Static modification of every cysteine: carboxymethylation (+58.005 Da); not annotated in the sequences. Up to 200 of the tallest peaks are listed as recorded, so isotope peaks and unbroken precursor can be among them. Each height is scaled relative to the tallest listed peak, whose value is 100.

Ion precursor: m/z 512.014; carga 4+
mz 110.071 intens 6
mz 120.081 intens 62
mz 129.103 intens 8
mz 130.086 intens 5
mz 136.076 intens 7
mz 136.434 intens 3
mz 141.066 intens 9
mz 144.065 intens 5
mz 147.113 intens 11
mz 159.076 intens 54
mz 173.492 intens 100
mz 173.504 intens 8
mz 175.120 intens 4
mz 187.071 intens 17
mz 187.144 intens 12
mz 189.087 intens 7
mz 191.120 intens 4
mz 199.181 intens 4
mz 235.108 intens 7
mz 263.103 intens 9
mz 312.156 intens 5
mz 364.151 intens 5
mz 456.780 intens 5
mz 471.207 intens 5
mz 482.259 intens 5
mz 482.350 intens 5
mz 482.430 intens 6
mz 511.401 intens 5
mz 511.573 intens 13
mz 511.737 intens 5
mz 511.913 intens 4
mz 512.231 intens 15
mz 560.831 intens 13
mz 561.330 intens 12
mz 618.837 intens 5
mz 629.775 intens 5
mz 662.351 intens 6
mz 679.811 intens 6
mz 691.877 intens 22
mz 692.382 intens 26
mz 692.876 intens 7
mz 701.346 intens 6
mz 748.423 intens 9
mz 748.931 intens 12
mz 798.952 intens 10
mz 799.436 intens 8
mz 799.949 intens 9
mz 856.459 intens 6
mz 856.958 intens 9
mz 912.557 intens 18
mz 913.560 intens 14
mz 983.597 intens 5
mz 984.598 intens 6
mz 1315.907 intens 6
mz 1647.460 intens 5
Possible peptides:
#1 DAFDTLFDHAPDKLNVVK, 99%
Elemental formula: C93H141N23O29 | Share of listed intensity explained: 55% | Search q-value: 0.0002 | Taxon: Homo sapiens | Observed mass: 2044.027 Da | Order not shown by the fragments: D1-A2, F7-D8, P11-V17
Identified fragments: 110.071 Imm-H | 120.081 Imm-F | 129.103 y1-H2O | 130.086 y1-NH3 | 147.113 y1 | 159.076 a2 | 187.071 b2 | 235.108 internal FD-CO | 263.103 internal FD | 364.151 internal FDT | 456.780 y8²⁺ | 560.831 y10²⁺ | 561.330 y10²⁺ iso1 | 691.877 y12²⁺ | 692.382 y12²⁺ iso1 | 748.423 y13²⁺ | 748.931 y13²⁺ iso1 | 798.952 y14²⁺ | 856.459 y15²⁺ | 856.958 y15²⁺ iso1 | 912.557 y8 | 913.560 y8 iso1 | 983.597 y9 | 984.598 y9 iso1

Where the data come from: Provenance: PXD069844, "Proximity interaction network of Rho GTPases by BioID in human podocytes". organism=Homo sapiens. Recorded for this sample: material: immortalized podocytes, streptavidin pulldown; treatment: BioID bait Rac1; genotype: nucleotide-free mutant. Enzymatic digestion was performed using trypsin. Spectra from Orbitrap Fusion.